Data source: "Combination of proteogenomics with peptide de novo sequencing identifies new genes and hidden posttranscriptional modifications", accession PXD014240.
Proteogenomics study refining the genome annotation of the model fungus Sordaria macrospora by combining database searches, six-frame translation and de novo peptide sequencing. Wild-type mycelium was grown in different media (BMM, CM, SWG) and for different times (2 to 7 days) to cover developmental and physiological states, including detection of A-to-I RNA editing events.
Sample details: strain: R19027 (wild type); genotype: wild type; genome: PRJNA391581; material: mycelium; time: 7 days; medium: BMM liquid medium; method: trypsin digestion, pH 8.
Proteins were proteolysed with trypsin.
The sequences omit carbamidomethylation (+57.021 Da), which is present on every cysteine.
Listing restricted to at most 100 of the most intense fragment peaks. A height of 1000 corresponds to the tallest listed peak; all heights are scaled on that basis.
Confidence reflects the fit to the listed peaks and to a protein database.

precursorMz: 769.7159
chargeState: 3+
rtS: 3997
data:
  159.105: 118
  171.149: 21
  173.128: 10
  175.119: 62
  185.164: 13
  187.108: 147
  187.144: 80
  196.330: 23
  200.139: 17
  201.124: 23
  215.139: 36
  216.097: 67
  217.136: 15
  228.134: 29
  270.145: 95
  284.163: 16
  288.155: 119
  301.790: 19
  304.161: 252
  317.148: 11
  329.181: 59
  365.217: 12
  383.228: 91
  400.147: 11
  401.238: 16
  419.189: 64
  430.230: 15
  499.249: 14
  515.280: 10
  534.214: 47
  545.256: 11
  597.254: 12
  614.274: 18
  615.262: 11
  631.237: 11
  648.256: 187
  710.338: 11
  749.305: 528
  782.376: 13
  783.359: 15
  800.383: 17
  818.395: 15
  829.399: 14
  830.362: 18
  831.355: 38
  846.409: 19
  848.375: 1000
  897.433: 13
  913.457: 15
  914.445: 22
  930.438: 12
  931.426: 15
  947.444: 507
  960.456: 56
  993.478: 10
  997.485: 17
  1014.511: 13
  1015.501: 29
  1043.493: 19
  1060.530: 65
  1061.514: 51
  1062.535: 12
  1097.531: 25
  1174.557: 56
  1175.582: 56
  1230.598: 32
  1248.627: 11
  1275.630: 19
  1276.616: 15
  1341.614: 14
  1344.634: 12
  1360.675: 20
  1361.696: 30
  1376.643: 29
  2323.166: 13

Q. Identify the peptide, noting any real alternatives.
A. SVTLNTDSLTTNLVVTNDDER (confidence 0.99)

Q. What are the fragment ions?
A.
848.375 y(7)+
749.305 y(6)+
947.444 y(8)+
304.161 y(2)+
648.256 y(5)+
187.108 b(2)+
288.155 b(3)+
270.145 b(3)-H2O+
383.228 b(4)-H2O+
187.144 internal TL-CO
216.097 internal NT
1060.530 y(9)+
419.189 y(3)+
175.119 y(1)+
329.181 internal TLN
1174.557 y(10)+
534.214 y(4)+
831.355 y(7)-NH3+
215.139 internal TL
1230.598 b(12)-NH3+
1376.643 y(12)+
1015.501 b(10)-NH3+
228.134 internal LN
201.124 internal VT
914.445 b(9)-NH3+
1360.675 b(13)+
1275.630 y(11)+
1043.493 y(9)-NH3+
846.409 y(15)++
830.362 y(7)-H2O+
800.383 b(8)-H2O+
200.139 internal LN-CO
401.238 b(4)+
430.230 internal TLNT
913.457 b(9)-H2O+
818.395 b(8)+
1014.511 b(10)-H2O+
631.237 y(5)-NH3+
317.148 internal TTN
173.128 internal VT-CO
515.280 b(5)+

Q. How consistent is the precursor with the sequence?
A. Calc. m/z 769.7152, error +0.9 ppm.